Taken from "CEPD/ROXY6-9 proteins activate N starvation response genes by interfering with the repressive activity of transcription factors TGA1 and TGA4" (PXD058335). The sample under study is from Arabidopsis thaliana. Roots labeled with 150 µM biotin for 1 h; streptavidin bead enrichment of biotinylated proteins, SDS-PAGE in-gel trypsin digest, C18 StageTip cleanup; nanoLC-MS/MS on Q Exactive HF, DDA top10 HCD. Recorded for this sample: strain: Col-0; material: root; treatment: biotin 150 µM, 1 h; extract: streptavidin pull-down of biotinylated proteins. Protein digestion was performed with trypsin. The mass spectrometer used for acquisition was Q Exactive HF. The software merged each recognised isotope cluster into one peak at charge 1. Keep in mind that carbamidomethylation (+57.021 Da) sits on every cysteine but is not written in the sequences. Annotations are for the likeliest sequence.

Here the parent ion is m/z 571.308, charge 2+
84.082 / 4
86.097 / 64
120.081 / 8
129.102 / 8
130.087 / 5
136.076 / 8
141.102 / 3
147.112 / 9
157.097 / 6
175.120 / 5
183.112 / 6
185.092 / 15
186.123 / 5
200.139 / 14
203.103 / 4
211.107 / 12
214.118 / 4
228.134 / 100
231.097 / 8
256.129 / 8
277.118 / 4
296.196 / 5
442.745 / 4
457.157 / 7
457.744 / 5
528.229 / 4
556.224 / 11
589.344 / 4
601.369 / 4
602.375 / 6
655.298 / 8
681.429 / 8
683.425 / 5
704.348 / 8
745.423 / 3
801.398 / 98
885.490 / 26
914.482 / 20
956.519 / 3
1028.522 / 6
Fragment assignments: y1 +K at 147.112 | y6 at 704.348 | y7 +P at 801.398 | y8 +L at 914.482 | y8++ at 457.744 | y9 +N at 1028.522 | b2 +IN at 228.134 | y1-H2O at 129.102 | y1-NH3 at 130.087 | b2-NH3 at 211.107 | a2 at 200.139 | internal-PEDD at 457.157 | internal-PEDDV at 556.224 | immonium K-NH3 at 84.082 | immonium L/I at 86.097
Rank 1: INLPEDDVVK
Match confidence: firm, 99%
Calculated mass: 1140.6027 Da
Matched intensity: 69%
Residues whose order the peaks leave open: E5-V9